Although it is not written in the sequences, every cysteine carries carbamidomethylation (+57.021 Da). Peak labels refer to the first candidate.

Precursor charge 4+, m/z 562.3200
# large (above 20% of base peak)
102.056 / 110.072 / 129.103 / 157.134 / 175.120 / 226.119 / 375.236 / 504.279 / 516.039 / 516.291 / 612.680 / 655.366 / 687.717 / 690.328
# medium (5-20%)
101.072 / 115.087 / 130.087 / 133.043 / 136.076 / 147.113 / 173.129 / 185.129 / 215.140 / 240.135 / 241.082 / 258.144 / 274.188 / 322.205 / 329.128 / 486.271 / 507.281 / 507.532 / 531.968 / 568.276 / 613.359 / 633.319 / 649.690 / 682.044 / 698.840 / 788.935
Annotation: 175.120 y1 +R | 322.205 y5^2 | 215.140 y5^3 | 531.968 y13^3 | 612.680 y15^3 +NK | 655.366 y16^3 +Q | 687.717 y17^3 +P | 516.039 y17^4 | 185.129 b2 +AL | 788.935 y13-NH3^2 | 157.134 a2 | 101.072 imm. Q | 102.056 imm. E | 516.291 y17^4 13C
Sequence: ALPQNKPRPLTQEEIAQRR at M+1
Assignment confidence: strong
Alternative assignments: nothing close
Formula: C96H165N33O29
Monoisotopic mass: 2244.2451 Da
Share of listed intensity explained: 47%
Backbone bonds with an ion: 6 of 18
Protein match: Elongation factor-like GTPase 1 (EFL1, Q7Z2Z2)
Residues: 424-442
Precursor neutral mass: 2245.251 Da (M+1 peak)
Residues the ladder does not order: A1-L2, N5-K6, P7-E14, I15-R18

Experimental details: Sampled organism(s): Homo sapiens. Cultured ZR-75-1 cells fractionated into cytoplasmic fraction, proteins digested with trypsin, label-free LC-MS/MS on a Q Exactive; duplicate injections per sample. Experimental condition: strain: ZR-75-1; material: cultured breast cancer cells; health: breast carcinoma cell line; method: label-free LC-MS/MS, Q Exactive. The peptides result from digestion with trypsin. Fragmentation: HCD.